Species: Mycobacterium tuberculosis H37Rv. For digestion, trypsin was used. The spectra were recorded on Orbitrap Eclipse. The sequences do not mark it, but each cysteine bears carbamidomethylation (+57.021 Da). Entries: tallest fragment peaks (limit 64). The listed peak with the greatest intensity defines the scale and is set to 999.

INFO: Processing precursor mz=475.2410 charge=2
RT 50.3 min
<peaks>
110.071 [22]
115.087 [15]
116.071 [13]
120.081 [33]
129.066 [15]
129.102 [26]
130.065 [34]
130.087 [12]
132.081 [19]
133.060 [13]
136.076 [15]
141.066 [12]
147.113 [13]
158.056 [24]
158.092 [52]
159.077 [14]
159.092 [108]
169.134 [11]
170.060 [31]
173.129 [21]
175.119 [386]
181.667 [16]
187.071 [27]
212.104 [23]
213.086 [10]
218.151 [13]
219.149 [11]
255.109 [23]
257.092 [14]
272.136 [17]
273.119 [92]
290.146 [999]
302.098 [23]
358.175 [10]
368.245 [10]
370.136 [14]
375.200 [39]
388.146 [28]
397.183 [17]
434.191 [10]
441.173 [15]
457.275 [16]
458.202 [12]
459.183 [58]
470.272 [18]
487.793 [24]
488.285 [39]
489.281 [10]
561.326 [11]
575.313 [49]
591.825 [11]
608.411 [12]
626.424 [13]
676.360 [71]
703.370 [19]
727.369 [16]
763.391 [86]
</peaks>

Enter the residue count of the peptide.
The peptide is 8 residues long.

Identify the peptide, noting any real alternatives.
1. WSTSIAER - 0.99

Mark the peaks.
158.092 [y1-NH3], 159.092 [immonium W], 175.119 [y1], 358.175 [y3-NH3], 375.200 [y3], 470.272 [y4-H2O], 488.285 [y4], 575.313 [y5], 676.360 [y6], 763.391 [y7]

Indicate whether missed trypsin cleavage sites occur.
Zero.

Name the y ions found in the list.
y1, y3, y4, y5, y6 and y7.

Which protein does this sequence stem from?
Bifunctional glutamine synthetase adenylyltransferase/adenylyl-removing enzyme (glnE, P9WN27), residues 751 to 758.

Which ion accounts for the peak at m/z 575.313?
At m/z 575.313 the ion is y5, which denotes the last 5 residues (SIAER), charge 1+.